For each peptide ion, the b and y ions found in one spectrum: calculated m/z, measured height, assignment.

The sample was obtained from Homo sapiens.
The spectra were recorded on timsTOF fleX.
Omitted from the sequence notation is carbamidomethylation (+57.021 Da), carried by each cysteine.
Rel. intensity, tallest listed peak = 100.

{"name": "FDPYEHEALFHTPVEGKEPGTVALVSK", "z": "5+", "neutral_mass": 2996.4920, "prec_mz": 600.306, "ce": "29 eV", "peakList": {"333.213": [34.0, "y3+"], "436.266": [81.0, "y9++"], "446.297": [55.1, "y4+"], "517.334": [79.6, "y5+"], "593.346": [58.5, "y12++"], "616.403": [21.1, "y6+"], "652.261": [32.0, "b5+"], "657.867": [38.8, "y13++"], "707.401": [32.0, "y14++"], "717.451": [14.3, "y7+"], "755.927": [32.0, "y15++"], "774.472": [57.8, "y8+"], "806.451": [19.7, "y16++"], "871.525": [100.0, "y9+"], "874.981": [35.4, "y17++"], "999.473": [39.5, "b17++"], "1000.567": [61.2, "y10+"], "1185.684": [26.5, "y12+"], "1191.556": [25.2, "b21++"]}}

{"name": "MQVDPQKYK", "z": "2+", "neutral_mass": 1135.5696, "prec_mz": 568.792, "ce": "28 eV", "peakList": {"260.106": [36.2, "b2+"], "310.176": [16.7, "y2+"], "438.271": [29.0, "y3+"], "474.202": [60.2, "b4+"], "566.330": [34.1, "y4+"], "663.382": [100.0, "y5+"], "699.313": [37.0, "b6+"], "778.409": [53.6, "y6+"], "827.408": [26.8, "b7+"], "877.478": [99.3, "y7+"], "990.471": [22.5, "b8+"], "1005.536": [52.9, "y8+"]}}

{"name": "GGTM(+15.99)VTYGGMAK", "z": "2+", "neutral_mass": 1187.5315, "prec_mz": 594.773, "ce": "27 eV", "peakList": {"462.202": [67.7, "b5+"], "463.233": [81.5, "y5+"], "563.249": [46.1, "b6+"], "626.297": [32.3, "y6+"], "727.344": [92.3, "y7+"], "826.413": [100.0, "y8+"], "973.448": [80.0, "y9+"]}}

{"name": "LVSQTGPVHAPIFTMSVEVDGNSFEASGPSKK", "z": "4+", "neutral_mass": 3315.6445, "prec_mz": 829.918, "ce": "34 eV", "peakList": {"428.250": [29.1, "b4+"], "459.293": [35.8, "y4+"], "516.314": [6.1, "y5+"], "529.298": [23.0, "b5+"], "544.298": [48.0, "b11++"], "586.320": [24.3, "b6+"], "600.840": [27.0, "b12++"], "603.346": [68.3, "y6+"], "604.799": [63.5, "y12++"], "662.312": [35.8, "y13++"], "674.375": [48.7, "b13++"], "674.383": [58.8, "y7+"], "711.847": [71.6, "y14++"], "724.898": [38.5, "b14++"], "776.368": [100.0, "y15++"], "790.419": [33.8, "b15++"], "803.426": [36.5, "y8+"], "825.902": [39.9, "y16++"], "833.935": [50.0, "b16++"], "869.418": [33.8, "y17++"], "883.469": [43.9, "b17++"], "919.500": [20.3, "b9+"], "934.938": [37.8, "y18++"], "985.462": [69.6, "y19++"], "990.537": [25.7, "b10+"], "1037.526": [48.7, "y10+"], "1055.038": [62.2, "b20++"], "1058.996": [50.7, "y20++"], "1115.538": [34.4, "y21++"], "1151.569": [27.0, "y11+"], "1164.065": [58.8, "y22++"], "1199.583": [32.4, "y23++"], "1208.591": [16.9, "y12+"], "1323.618": [18.2, "y13+"]}}

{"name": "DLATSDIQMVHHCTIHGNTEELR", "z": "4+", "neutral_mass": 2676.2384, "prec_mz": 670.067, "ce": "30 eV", "peakList": {"300.155": [100.0, "b3+"], "733.844": [38.7, "y12++"], "981.457": [91.9, "y16++"], "1095.513": [14.5, "y18++"], "1139.029": [88.7, "y19++"]}}